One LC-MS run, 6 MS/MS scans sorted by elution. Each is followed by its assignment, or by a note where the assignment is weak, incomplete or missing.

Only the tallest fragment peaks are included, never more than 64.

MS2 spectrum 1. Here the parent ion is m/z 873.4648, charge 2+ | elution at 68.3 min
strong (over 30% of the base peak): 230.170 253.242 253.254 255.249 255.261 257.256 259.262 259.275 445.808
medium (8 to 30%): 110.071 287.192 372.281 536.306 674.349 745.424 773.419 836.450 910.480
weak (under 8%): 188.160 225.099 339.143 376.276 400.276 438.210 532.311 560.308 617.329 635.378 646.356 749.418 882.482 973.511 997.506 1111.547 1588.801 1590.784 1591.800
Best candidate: [+229.1629]-GLC[+57.0215]GGVHSNVC[+57.0215]K[+229.1629], probability 0.99
Monoisotopic mass: 1744.9118 Da
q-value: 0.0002
Precursor neutral mass: 1744.915 Da
Matched peaks: y1 +K[+229.1629] 376.28, y2 +C[+57.0215] 536.31, y3 +V 635.38, y4 +N 749.42, y5 +S 836.45, y6 +H 973.51, b1 +[+229.1629]-G 287.19, b2 +L 400.28, b3 +C[+57.0215] 560.31, b4 +G 617.33, b5 +G 674.35, b6 +V 773.42, b7 +H 910.48, b8 +S 997.51, b9 +N 1111.55, a2 372.28, a3 532.31, a5 646.36, a6 745.42, a7 882.48, internal-HSN 339.14, internal-VHSN 438.21, H immonium 110.07, intact tag 230.17

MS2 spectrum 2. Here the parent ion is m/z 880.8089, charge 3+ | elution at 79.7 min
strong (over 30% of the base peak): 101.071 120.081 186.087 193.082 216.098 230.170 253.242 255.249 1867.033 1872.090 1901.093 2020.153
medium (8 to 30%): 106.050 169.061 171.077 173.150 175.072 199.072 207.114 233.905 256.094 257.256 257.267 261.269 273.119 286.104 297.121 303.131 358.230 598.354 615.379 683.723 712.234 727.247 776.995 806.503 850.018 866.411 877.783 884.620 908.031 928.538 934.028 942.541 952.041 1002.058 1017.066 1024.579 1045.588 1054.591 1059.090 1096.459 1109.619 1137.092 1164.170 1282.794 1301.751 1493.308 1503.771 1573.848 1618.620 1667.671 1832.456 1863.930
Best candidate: [+229.1629]-QTRPILK[+229.1629]EQSSSSFSQGQSS, probability 0.90
Monoisotopic mass: 2639.3921 Da
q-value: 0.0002
Precursor neutral mass: 2639.405 Da
Matched peaks: y1 +S 106.05, y2 +S 193.08, b1 +[+229.1629]-Q 358.23, b3 +TR 615.38, b13 1901.09, b14^2 +F 1024.58, y2-18 175.07, y3-18 303.13, b3-17 598.35, b13-17^2 942.54, b15-18^2 1059.09, internal-SQG 273.12, Q immonium 101.07, F immonium 120.08, intact tag 230.17

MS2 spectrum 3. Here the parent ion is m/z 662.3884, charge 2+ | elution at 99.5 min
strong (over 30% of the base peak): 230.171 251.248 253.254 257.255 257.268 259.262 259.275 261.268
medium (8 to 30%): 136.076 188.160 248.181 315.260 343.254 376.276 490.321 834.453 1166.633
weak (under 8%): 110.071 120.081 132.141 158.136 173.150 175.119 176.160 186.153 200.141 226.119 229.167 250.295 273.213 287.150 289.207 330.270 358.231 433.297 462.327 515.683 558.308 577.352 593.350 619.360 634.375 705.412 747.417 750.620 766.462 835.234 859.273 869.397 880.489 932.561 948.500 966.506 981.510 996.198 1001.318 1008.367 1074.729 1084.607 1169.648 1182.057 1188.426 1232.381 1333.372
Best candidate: [+229.1629]-LFSGAENK[+229.1629], probability 0.90
Monoisotopic mass: 1322.7600 Da
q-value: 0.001
Precursor neutral mass: 1322.762 Da
Matched peaks: y1 +K[+229.1629] 376.28, y3 +EN 619.36, y5 +GA 747.42, y7 +FS 981.51, b1 +[+229.1629]-L 343.25, b2 +F 490.32, b3 +S 577.35, b4 +G 634.38, b5 +A 705.41, b6 +E 834.45, b7 +N 948.50, a1 315.26, a2 462.33, F immonium 120.08, intact tag 230.17

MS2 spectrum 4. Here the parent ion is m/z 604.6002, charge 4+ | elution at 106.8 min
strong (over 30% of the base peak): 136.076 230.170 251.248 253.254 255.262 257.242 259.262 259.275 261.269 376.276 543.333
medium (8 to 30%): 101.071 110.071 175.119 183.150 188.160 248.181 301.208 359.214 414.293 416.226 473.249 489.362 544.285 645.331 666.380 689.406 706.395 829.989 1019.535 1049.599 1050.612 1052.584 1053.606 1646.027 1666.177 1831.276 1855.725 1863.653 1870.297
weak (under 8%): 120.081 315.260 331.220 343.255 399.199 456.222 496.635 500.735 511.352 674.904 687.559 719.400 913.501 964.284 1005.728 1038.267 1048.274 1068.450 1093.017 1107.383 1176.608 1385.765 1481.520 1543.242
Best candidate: [+229.1629]-AIEYQGQK[+229.1629]PLAITAGPGSR, probability 0.99
Monoisotopic mass: 2414.3687 Da
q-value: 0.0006
Precursor neutral mass: 2414.372 Da
Matched peaks: y1 +R 175.12, y4 +PGS 416.23, y5 +G 473.25, y6 +A 544.29, y7 +T 645.33, b1 +[+229.1629]-A 301.21, b2 +I 414.29, b3 +E 543.33, b4 +Y 706.40, b7 +QGQ 1019.54, y4-17 399.20, y5-17 456.22, Q immonium 101.07, Y immonium 136.08, intact tag 230.17

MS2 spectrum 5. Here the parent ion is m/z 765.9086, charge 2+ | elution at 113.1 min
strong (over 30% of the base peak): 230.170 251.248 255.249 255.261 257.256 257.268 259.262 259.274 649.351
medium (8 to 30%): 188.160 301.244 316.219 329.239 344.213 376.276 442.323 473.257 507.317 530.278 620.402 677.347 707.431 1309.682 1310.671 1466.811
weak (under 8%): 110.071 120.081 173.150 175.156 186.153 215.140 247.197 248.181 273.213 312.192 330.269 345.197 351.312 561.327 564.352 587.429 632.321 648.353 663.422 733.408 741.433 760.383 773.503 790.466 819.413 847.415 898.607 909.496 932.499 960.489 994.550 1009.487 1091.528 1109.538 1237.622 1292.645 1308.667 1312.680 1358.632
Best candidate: [+229.1629]-NEGFM[+15.9949]SLMK[+229.1629], probability 0.90
Monoisotopic mass: 1529.7988 Da
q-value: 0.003
Precursor neutral mass: 1529.803 Da
Matched peaks: y1 +K[+229.1629] 376.28, y2 +M 507.32, y3 +L 620.40, y4 +S 707.43, b1 +[+229.1629]-N 344.21, b2 +E 473.26, b3 +G 530.28, b4 +F 677.35, y5-64 790.47, b5-64 760.38, b6-64 847.42, a1 316.22, a4 649.35, F immonium 120.08, intact tag 230.17

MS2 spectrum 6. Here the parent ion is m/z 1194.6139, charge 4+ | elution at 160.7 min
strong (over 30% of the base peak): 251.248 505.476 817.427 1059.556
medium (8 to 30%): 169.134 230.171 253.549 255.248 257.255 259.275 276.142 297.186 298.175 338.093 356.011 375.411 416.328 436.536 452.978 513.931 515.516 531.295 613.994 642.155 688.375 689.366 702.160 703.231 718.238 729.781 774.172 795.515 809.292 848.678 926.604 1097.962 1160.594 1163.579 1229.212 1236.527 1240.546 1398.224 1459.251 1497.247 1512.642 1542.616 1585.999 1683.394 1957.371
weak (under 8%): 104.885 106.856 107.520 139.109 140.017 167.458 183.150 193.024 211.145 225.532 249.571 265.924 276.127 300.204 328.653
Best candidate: [+229.1629]-TEATGQIETPISEPVSFSFMFSSDK[+229.1629]EQRNTYGFQTK[+229.1629], probability 0.60
Precursor neutral mass: 4774.426 Da
Matched peaks: y21^2 1497.25, b3 +[+229.1629]-TEA 531.30, b5 +TG 689.37, b6 +Q 817.43, b8 +IE 1059.56, b9 +T 1160.59, internal-PIS 298.18, intact tag 230.17

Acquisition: The specimen is from Mytilus galloprovincialis. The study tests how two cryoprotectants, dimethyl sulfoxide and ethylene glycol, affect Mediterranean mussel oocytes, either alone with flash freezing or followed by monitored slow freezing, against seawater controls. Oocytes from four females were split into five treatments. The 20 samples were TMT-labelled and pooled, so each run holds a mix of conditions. Sample details: material: oocytes; multiplexed conditions: seawater control, DMSO 1.5 M, ethylene glycol 1.5 M, each cryoprotectant with flash freezing or monitored slow freezing; fraction: 6. Digestion protease: trypsin. Mass spectrometer: LTQ Orbitrap Elite.